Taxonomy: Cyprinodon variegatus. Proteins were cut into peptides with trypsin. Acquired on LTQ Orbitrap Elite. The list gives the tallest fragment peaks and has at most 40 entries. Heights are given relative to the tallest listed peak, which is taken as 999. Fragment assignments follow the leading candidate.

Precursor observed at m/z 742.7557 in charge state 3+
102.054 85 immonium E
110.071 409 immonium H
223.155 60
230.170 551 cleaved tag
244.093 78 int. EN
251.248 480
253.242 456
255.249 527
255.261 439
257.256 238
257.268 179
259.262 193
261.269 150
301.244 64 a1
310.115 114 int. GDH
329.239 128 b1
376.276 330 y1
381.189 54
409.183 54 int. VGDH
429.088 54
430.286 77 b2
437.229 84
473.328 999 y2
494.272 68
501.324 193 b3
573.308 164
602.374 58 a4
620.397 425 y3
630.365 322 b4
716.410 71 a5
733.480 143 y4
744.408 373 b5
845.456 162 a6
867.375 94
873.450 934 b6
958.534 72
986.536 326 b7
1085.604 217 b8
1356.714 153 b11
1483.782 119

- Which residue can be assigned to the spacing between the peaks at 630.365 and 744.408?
  Spacing 114.043 -> asparagine (N), residue mass 114.043.

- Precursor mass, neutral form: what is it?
  2225.245 Da, i.e. (m/z − 1.00728) × 3.

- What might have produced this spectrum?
  (+229.16)-VTAENEIVVGDHLFPK(+229.16), firm